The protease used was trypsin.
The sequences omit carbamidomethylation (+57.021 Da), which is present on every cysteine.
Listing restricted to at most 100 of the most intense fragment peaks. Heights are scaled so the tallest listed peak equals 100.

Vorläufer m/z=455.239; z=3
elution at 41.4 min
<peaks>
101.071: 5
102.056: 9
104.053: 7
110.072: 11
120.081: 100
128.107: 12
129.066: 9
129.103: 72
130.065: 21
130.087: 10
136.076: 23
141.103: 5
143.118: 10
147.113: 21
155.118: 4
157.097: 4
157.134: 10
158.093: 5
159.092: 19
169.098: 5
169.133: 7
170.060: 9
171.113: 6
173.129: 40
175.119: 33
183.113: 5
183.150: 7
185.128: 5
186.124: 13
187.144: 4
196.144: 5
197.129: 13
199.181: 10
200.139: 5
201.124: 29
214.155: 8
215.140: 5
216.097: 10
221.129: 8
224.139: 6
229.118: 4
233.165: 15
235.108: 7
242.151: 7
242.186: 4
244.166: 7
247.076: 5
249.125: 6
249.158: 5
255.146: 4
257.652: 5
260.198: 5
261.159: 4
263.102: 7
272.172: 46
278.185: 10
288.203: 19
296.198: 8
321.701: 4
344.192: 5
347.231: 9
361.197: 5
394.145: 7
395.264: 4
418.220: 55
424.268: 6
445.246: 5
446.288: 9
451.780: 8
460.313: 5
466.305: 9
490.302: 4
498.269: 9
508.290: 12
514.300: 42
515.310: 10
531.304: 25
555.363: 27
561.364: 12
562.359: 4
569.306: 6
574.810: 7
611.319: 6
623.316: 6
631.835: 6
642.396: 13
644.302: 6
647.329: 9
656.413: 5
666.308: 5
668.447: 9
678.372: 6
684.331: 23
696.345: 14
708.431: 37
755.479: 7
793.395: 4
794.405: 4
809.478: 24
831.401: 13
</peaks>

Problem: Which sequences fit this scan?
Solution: TNMDFLKPEIR (almost certain)

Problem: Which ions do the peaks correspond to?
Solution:
mz,ion
102.056,immonium E
104.053,immonium M
120.081,immonium F
158.093,y1-NH3
175.119,y1
216.097,b2
257.652,y4²⁺
288.203,y2
321.701,y5²⁺
394.145,int. MDF
451.780,y7²⁺
514.300,y4
574.810,y9²⁺
623.316,y10-NH3²⁺
631.835,y10²⁺
642.396,y5
755.479,y6

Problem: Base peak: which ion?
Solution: Ion: immonium F. m/z: 120.081. Corresponds to the immonium ion of phenylalanine.